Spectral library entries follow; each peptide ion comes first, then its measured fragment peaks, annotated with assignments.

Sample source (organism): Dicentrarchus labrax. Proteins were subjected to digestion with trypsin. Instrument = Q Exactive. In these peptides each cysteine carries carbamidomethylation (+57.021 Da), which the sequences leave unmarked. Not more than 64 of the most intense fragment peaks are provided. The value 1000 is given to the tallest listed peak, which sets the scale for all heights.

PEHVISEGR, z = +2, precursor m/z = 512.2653
72.082: 307 <imm V>
84.082: 460
86.097: 645 <imm L/I>
110.072: 1000 <imm H>
110.682: 195
129.103: 365
130.087: 141
136.076: 237
143.118: 147
144.567: 155
175.119: 195 <y1>
199.108: 166 <a2>
209.140: 350 <internal HV-CO>
232.141: 260 <y2>
237.135: 267 <internal HV>
283.351: 171
310.920: 135
314.587: 143
326.818: 141
364.162: 290 <b3>
394.174: 237
399.217: 359 <y7++>
448.216: 300 <y4>
451.189: 143
561.299: 619 <y5>
594.248: 128
660.366: 205 <y6>
734.169: 166
775.520: 179
810.071: 140
Assignment confidence: almost certain, 99%

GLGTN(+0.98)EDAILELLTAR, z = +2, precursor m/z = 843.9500
120.081: 380
129.102: 64
131.082: 108 <internal GT-CO>
136.076: 131
143.118: 343 <a2>
159.076: 121 <internal GT>
169.133: 60
171.076: 76
171.113: 255 <b2>
175.119: 173 <y1>
197.128: 64
199.071: 62 <internal TN(+0.98)-H2O>
201.123: 55
212.103: 203
217.082: 147 <internal TN(+0.98)>
219.080: 121
223.107: 52
228.134: 166 <b3>
244.092: 56
245.077: 58 <internal N(+0.98)E>
246.156: 96 <y2>
247.075: 87
256.092: 60
266.149: 83
283.176: 141
284.160: 131
311.171: 127 <b4-H2O>
329.181: 76 <b4>
347.204: 239 <y3>
360.103: 90 <internal N(+0.98)ED>
379.233: 50
385.135: 66
403.146: 53 <internal GTN(+0.98)E>
431.141: 81 <internal N(+0.98)EDA>
436.185: 53
460.288: 218 <y4>
470.204: 51
500.162: 56
507.223: 59
555.241: 122 <b6-H2O>
562.276: 89
569.272: 144
571.200: 54
573.372: 331 <y5>
621.265: 52
684.283: 75
702.414: 375 <y6>
741.304: 75 <b8-H2O>
784.329: 92
815.498: 1000 <y7>
854.385: 61 <b9-H2O>
887.441: 188
897.412: 57
928.582: 469 <y8>
999.619: 385 <y9>
1012.439: 52
1015.531: 59
1113.607: 163
1114.646: 700 <y10>
1243.689: 174 <y11>
1272.635: 49
1273.642: 51
1358.715: 435 <y12>
1516.785: 64 <y14>
Assignment confidence: almost certain, 99%

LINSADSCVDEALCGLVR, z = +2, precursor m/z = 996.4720
144.562: 75
159.092: 75
174.087: 153 <internal NS-CO>
175.119: 357 <y1>
185.165: 84
189.556: 75
199.181: 634 <a2>
201.123: 79
202.082: 295 <internal NS>
227.176: 369 <b2>
228.135: 131 <internal IN>
242.150: 202
243.133: 75
255.109: 95 <internal NSA-H2O>
261.091: 108
273.119: 188 <internal NSA>
274.187: 350 <y2>
289.096: 130
340.199: 86
341.218: 164 <b3>
368.193: 141
371.120: 74
383.229: 96
386.203: 104 <internal INSA>
388.146: 151 <internal NSAD>
390.133: 89
402.179: 79 <internal ALCG>
403.231: 349
410.240: 81 <b4-H2O>
444.294: 372 <y4>
501.228: 72
518.259: 103
604.323: 435 <y5>
625.265: 83
628.308: 117
649.405: 127
684.319: 75 <b7-NH3>
713.354: 98
717.411: 345 <y6>
788.448: 375 <y7>
815.390: 150
909.486: 95
911.454: 118
912.443: 1000
917.488: 383 <y8>
983.479: 211
1032.515: 687 <y9>
1038.526: 173
1082.551: 134
1131.589: 427 <y10>
1211.580: 166
1273.632: 91
1274.650: 103
1276.711: 88
1280.649: 80
1291.612: 471 <y11>
1378.645: 662 <y12>
1493.675: 715 <y13>
1496.712: 113
1564.710: 274 <y14>
1651.743: 210 <y15>
1766.791: 196
1830.334: 94
1998.215: 72
Assignment confidence: highly likely, 90%

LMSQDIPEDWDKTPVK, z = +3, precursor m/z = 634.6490
136.076: 65
147.113: 147 <y1>
155.082: 30
159.092: 59 <imm W>
169.134: 1000
171.113: 34
175.119: 56
181.061: 58
187.144: 37
197.129: 37
199.071: 42
199.108: 105
201.124: 99
216.098: 245
217.137: 543 <a2>
226.082: 29
227.103: 76
229.119: 37
242.114: 32
244.093: 83
245.132: 125 <b2>
286.140: 50
293.113: 36
314.098: 113
331.125: 658 <internal SQD>
332.164: 35 <b3>
341.181: 40
342.130: 95 <internal PED>
343.234: 143 <y3>
385.208: 43
416.214: 94
444.209: 39 <internal SQDI>
444.282: 66 <y4>
454.266: 31
462.166: 72 <internal MSQD>
512.259: 40
572.377: 98 <y5>
607.806: 248 <y10++>
613.339: 72
626.362: 47
643.235: 90 <internal PEDWD>
659.326: 135
664.848: 29
687.402: 64 <y6>
771.331: 71 <internal PEDWDK>
772.410: 144
777.381: 43 <y13-NH3++>
829.406: 38 <y14++>
836.355: 67
854.366: 33
872.378: 115
873.483: 87 <y7>
882.433: 39
885.494: 121
984.561: 41
988.507: 83 <y8>
1068.499: 42
1071.594: 52
1117.550: 61 <y9>
1128.621: 61
1196.595: 35 <y10-H2O>
1214.607: 600 <y10>
1327.697: 32 <y11>
1442.704: 52 <y12>
Assignment confidence: almost certain, 99%